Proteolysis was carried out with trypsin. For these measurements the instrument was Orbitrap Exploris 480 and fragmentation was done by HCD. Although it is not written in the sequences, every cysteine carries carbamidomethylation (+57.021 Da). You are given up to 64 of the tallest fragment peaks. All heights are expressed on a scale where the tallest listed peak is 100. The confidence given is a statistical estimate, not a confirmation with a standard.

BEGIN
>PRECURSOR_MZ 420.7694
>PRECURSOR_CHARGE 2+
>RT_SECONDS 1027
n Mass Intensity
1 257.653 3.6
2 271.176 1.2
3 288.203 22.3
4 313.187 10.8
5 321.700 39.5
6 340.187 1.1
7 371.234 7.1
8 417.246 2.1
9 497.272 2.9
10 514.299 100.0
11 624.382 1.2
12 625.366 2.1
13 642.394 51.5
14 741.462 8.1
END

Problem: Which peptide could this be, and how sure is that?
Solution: VVKPELR
Estimated confidence: 99%

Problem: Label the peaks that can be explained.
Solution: 257.653 is y4++, 271.176 is y2-NH3, 288.203 is y2, 313.187 is y5-NH3++, 321.700 is y5++, 340.187 is internal-PEL, 371.234 is y6++, 417.246 is y3, 497.272 is y4-NH3, 514.299 is y4, 624.382 is y5-H2O, 625.366 is y5-NH3, 642.394 is y5, 741.462 is y6